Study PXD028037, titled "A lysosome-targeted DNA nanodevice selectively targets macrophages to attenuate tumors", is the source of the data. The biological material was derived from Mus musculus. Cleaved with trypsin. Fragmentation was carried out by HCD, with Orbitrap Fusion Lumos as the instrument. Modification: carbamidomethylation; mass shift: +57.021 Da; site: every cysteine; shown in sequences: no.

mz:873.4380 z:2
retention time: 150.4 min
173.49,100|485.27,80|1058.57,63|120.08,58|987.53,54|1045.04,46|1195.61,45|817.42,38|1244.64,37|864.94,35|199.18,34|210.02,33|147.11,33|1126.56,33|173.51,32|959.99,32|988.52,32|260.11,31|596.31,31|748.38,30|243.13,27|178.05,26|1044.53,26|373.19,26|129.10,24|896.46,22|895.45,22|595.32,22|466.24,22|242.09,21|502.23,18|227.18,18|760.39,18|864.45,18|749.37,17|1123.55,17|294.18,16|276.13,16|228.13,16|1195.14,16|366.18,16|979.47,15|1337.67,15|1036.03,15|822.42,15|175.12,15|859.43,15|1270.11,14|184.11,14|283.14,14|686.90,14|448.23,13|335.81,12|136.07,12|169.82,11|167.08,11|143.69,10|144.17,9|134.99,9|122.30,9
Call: QMIEWALGGFQPSGPK - 0.98
Modified residues: none; Elemental formula: C80H120N20O22S; Error: +0.4 ppm; Intensity explained: 39%; Bonds covered: 9 of 15; From protein: DNA (cytosine-5)-methyltransferase 3A (Dnmt3a, O88508); Protein positions: 401-416; Taxon: Mus musculus; Neutral mass: 1744.861 Da
Explained peaks:
m/z 147.11: y1
m/z 485.27: y5
m/z 760.39: y7
m/z 817.42: y8
m/z 987.53: y10
m/z 1058.57: y11
m/z 1244.64: y12
m/z 260.11: b2
m/z 373.19: b3
m/z 502.23: b4
m/z 129.10: y1-H2O
m/z 595.32: y6-H2O
m/z 596.31: y6-NH3
m/z 242.09: b2-H2O
m/z 864.94: precursor-NH3++
m/z 228.13: internal LGG
m/z 120.08: Imm-F